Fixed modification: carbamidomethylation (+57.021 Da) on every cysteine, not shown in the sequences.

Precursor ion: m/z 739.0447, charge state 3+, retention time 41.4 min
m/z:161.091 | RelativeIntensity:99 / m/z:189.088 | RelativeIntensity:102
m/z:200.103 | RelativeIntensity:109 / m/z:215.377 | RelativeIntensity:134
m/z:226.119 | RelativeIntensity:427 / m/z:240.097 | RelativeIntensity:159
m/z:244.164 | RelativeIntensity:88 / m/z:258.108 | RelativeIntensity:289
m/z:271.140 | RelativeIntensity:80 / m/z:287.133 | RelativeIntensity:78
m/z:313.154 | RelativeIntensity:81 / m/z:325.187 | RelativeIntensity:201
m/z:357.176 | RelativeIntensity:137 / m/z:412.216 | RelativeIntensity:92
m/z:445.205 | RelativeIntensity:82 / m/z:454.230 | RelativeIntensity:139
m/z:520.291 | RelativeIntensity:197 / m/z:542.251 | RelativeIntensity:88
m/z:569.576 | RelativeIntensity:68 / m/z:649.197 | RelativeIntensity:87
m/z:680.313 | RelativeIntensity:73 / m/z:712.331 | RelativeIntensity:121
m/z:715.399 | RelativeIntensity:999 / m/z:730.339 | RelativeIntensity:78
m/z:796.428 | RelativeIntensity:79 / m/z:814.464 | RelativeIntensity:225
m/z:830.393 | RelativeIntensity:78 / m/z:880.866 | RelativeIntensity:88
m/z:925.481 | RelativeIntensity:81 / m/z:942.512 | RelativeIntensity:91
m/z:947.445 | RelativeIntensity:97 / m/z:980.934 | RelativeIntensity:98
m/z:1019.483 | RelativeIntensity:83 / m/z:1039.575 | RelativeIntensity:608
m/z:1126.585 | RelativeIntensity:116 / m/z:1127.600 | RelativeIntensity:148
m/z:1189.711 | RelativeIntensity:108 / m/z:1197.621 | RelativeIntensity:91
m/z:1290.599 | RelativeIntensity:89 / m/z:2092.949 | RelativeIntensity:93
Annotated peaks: y_2 (244.164), y_7 (715.399), y_8 (814.464), y_9 (942.512), y_10 (1039.575), y_10++ (520.291), b_2 (189.088), b_10 (947.445), y_9-NH3 (925.481), b_3-H2O (258.108), b_4-H2O (357.176), b_8-H2O (730.339), a_2 (161.091), internal QA (200.103), internal PQ (226.119), internal QAA (271.140), internal SQA (287.133), internal PQV (325.187), internal SPQV (412.216)
Putative peptide: STSVSSQAAQAASPQVPATTTPK 90%
Modified residues: none | Monoisotopic mass: 2214.1128 Da | Intensity explained: 66% | Bonds covered: 7 of 22 | Organism: Homo sapiens | Neutral mass: 2214.112 Da | Residues whose order the peaks leave open: S1-T2, S3-Q10, A11-S13, P17-T21, P22-K23

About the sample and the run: Sample from Homo sapiens. Recorded for this sample: strain: Saos-2; material: cells; extract: co-immunoprecipitate. enzyme=trypsin. Fragmentation was carried out by HCD, with Q Exactive HF as the instrument.